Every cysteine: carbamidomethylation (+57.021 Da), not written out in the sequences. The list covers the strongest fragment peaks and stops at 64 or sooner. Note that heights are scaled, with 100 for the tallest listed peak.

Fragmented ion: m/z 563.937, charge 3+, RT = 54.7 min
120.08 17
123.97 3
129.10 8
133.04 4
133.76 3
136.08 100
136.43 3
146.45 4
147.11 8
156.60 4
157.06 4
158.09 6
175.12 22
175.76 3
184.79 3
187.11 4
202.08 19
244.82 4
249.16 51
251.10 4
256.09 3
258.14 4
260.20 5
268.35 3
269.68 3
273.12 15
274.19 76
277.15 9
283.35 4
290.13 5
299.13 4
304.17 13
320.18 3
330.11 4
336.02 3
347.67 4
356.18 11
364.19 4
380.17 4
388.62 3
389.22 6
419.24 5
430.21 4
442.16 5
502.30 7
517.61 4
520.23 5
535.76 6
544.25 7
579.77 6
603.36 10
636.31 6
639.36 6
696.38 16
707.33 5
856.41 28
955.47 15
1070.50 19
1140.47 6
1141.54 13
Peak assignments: immonium C(cam) = 133.04; immonium Y = 136.08; y1-NH3 = 158.09; y1 = 175.12; int(SN) = 202.08; a2 = 249.16; int(YS) = 251.10; int(SNA) = 273.12; y2 = 274.19; b2 = 277.15; y5 2+ = 320.18; b3 = 364.19; y3 = 389.22; y4 = 502.30; y9 2+ = 535.76; y5 = 639.36; y6 = 696.38; y13 2+ = 707.33; y7 = 856.41; y8 = 955.47; y9 = 1070.50; y10 = 1141.54
Candidate: LYSNAADVCGHLDVR
ID confidence: 99%
Elemental formula: C71H112N22O24S
Calculated mass: 1688.7941 Da
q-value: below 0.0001
Taxon: Dicentrarchus labrax
Neutral mass: 1688.789 Da
Order not shown by the fragments: L1-Y2, N4-A5

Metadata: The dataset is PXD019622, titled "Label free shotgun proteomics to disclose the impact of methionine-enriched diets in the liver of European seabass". The analysed material came from Dicentrarchus labrax. Sample conditions: material: liver; time: 85 days of feeding. Protease: trypsin. The instrument used was Q Exactive.